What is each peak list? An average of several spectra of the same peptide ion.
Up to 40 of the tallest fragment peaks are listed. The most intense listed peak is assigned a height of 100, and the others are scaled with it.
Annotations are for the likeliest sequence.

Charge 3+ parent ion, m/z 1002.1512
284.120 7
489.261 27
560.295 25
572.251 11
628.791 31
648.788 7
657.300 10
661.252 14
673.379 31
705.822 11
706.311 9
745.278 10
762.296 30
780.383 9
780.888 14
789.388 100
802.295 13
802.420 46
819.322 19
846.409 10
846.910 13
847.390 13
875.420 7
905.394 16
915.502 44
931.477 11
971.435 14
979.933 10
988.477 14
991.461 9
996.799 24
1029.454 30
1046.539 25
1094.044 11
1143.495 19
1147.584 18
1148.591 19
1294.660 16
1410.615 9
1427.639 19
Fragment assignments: [(489.26, "y4+"), (560.30, "y5+ +A"), (673.38, "y6+ +L"), (802.42, "y7+ +E"), (915.50, "y8+ +L"), (1046.54, "y9+ +M"), (1147.58, "y10+ +T"), (1294.66, "y11+ +F"), (789.39, "y14++ +PGE"), (846.41, "y15++ +N"), (988.48, "y18++ +NLG"), (661.25, "b6+"), (762.30, "b7+ +T"), (819.32, "b8+ +G"), (1029.45, "b10+ +PI"), (1143.50, "b11+ +N"), (1427.64, "b14+ +LGN"), (780.38, "y14-H2O++"), (745.28, "b7-NH3+"), (802.30, "b8-NH3+"), (1410.62, "b14-NH3+"), (284.12, "int. PGE"), (780.89, "y14-H2O++ M+1"), (846.91, "y15++ M+1"), (1148.59, "y10+ M+1")]
Call: LM(+15.99)N(+0.98)GNNTGPINLGNPGEFTMLELAENVK - likely or LM(+15.99)NGN(+0.98)NTGPINLGNPGEFTMLELAENVK - long shot or LM(+15.99)NGNN(+0.98)TGPINLGNPGEFTMLELAENVK - long shot
Same sequence; the site is what is uncertain.

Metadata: The sample was obtained from Zea mays. Fragmentation: CID.